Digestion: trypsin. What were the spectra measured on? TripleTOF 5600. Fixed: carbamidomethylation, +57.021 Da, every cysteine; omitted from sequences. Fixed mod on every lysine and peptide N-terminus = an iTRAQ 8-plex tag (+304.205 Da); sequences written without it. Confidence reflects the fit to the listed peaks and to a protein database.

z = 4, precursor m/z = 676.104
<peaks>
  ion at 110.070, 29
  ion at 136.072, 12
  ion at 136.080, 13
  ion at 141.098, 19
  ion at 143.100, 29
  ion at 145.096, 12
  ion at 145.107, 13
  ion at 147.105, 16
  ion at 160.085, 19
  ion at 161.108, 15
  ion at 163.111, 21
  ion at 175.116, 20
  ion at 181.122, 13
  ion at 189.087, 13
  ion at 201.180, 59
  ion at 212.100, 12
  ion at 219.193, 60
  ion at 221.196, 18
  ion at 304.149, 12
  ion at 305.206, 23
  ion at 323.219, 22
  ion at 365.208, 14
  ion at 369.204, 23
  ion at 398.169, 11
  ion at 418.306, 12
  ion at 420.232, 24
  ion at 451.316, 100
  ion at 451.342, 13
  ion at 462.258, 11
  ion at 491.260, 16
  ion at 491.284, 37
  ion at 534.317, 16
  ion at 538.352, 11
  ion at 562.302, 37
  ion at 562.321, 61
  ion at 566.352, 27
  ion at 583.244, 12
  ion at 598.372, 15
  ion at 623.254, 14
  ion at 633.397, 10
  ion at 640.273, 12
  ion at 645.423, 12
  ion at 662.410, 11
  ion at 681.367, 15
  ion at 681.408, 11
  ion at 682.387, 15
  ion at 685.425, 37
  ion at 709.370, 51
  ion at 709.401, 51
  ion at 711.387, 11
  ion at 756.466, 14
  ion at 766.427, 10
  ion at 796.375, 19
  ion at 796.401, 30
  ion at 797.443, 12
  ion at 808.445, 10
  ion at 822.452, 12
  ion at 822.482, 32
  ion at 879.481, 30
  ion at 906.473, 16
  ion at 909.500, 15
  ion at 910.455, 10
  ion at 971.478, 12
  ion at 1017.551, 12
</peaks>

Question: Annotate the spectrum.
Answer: 451.316 is y1; 566.352 is y2; 681.367 is y3; 796.401 is y4; 909.500 is y5; 420.232 is b1; 491.284 is b2; 562.321 is b3; 709.370 is b4; 822.452 is b5; 879.481 is b6; 534.317 is a3; 583.244 is int PNENQ

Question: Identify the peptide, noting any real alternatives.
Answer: DAAFIGPNENQFAILDDDK
Conf.: 0.99
Alternative assignments: none

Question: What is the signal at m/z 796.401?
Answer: At m/z 796.401 the ion is y4, which denotes the last 4 residues (DDDK), charge 1+.